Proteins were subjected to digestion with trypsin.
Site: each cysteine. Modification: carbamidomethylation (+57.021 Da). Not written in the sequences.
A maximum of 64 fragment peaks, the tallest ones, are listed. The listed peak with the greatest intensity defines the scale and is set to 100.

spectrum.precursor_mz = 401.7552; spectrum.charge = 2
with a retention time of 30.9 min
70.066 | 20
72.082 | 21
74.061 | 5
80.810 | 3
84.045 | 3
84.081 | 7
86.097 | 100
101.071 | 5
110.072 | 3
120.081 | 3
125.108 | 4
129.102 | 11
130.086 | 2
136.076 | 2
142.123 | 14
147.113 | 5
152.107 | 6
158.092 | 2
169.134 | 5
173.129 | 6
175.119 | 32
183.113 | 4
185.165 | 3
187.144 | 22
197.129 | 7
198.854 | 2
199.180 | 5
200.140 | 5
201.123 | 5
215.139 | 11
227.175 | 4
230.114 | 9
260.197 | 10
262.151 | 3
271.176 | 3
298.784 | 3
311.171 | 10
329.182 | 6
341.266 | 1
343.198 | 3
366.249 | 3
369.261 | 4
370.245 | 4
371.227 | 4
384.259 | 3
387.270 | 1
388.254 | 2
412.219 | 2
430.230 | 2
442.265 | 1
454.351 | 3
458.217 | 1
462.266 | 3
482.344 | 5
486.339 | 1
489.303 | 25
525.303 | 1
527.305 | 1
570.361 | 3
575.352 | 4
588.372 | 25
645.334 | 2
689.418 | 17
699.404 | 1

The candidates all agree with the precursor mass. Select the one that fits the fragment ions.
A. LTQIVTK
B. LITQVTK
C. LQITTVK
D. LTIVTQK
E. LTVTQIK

E fits best.

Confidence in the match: 99%
Fragment annotation:
* 72.082 = immonium V
* 74.061 = immonium T
* 84.045 = immonium Q-NH3
* 84.081 = immonium K-NH3
* 86.097 = immonium L/I
* 101.071 = immonium Q
* 129.102 = y1-H2O
* 130.086 = y1-NH3
* 147.113 = y1
* 173.129 = internal-TV-CO
* 183.113 = internal-TV-H2O
* 187.144 = a2
* 197.129 = b2-H2O
* 201.123 = internal-TV
* 215.139 = b2
* 230.114 = internal-TQ
* 260.197 = y2
* 311.171 = internal-VTQ-H2O
* 329.182 = internal-VTQ
* 343.198 = internal-TQI
* 370.245 = y3-H2O
* 371.227 = y3-NH3
* 388.254 = y3
* 430.230 = internal-TVTQ
* 442.265 = internal-VTQI
* 489.303 = y4
* 525.303 = b5-H2O
* 570.361 = y5-H2O
* 588.372 = y5
* 689.418 = y6